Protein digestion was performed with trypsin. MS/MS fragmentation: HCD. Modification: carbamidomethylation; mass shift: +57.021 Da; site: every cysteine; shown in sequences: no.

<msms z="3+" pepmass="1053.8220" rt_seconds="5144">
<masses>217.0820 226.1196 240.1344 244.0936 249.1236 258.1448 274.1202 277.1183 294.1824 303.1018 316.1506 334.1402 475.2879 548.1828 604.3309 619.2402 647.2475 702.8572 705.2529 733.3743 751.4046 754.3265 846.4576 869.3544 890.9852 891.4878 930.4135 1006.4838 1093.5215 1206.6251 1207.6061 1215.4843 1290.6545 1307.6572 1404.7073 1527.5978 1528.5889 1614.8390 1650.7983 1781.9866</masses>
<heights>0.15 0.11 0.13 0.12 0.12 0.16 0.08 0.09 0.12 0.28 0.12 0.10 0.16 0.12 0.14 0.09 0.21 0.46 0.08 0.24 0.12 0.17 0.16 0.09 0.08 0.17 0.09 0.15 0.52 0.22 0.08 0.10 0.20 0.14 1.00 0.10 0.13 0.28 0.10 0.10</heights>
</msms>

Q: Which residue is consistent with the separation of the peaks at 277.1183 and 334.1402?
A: That is a gap of 57.0219, so it matches glycine (G) (residue mass 57.0215).

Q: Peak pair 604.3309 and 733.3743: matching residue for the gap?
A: A gap of 129.0434 fits glutamate (E), residue mass 129.0426.

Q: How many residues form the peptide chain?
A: Number of residues: 27.

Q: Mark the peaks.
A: 475.29 (y4) | 604.33 (y5) | 733.37 (y6) | 846.46 (y7) | 1006.48 (y8) | 1093.52 (y9) | 1307.66 (y11) | 1404.71 (y12) | 702.86 (y12++) | 1614.84 (y14) | 277.12 (b2) | 334.14 (b3) | 754.33 (b6) | 869.35 (b7) | 1215.48 (b10) | 258.14 (y2-NH3) | 1527.60 (b13-H2O) | 249.12 (a2) | 217.08 (internal ES) | 244.09 (internal QD) | 274.12 (internal CI) | 316.15 (internal IDS) | 1528.59 (b13-H2O 13C)

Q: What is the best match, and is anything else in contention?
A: {"FEGCFIDSMQDQSPLPTLSCIEESLQK": 0.99}

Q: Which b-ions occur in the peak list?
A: b2, b3, b6, b7 and b10.

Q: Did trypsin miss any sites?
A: Missed cleavages: none.